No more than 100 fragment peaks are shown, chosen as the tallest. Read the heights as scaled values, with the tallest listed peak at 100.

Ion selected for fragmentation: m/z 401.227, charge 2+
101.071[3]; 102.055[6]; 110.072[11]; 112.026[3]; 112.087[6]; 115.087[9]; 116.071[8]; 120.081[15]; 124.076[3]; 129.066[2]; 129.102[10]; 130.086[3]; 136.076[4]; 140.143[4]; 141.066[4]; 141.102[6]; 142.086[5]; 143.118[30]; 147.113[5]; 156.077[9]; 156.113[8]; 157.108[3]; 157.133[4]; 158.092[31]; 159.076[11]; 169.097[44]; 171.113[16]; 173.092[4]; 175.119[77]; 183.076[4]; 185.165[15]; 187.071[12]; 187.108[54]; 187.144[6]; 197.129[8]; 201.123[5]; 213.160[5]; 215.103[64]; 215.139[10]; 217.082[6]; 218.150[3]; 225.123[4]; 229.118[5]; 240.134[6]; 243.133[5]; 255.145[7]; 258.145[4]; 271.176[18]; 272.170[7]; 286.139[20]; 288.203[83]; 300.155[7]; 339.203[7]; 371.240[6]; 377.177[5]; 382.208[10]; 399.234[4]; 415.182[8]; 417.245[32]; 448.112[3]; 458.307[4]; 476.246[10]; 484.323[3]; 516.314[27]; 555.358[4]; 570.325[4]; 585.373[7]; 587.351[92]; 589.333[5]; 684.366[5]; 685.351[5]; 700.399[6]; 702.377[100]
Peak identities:
102.055 imm(E)
112.087 imm(R-NH3)
143.118 internal-AV-CO
157.108 y1-H2O
158.092 y1-NH3
159.076 internal-DA-CO
171.113 internal-AV
175.119 y1
187.071 internal-DA
187.108 a2
201.123 internal-VE-CO
215.103 b2
215.139 internal-EL-CO
225.123 internal-EL-H2O
229.118 internal-VE
243.133 internal-EL
258.145 a3
271.176 y2-NH3
286.139 b3
288.203 y2
300.155 internal-AVE
399.234 y3-H2O
415.182 internal-DAVE
417.245 y3
516.314 y4
570.325 y5-NH3
587.351 y5
684.366 y6-H2O
685.351 y6-NH3
702.377 y6
Match: VDAVELR, confident
Chemical formula: C34H60N10O12
Monoisotopic mass: 800.4392 Da
Explained intensity: 71%
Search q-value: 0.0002
Precursor neutral mass: 800.439 Da
Stretches of unproven order: none

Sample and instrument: The material is from Synechococcus elongatus PCC 7942 = FACHB-805. Proteolysis: trypsin. Instrument = Q Exactive.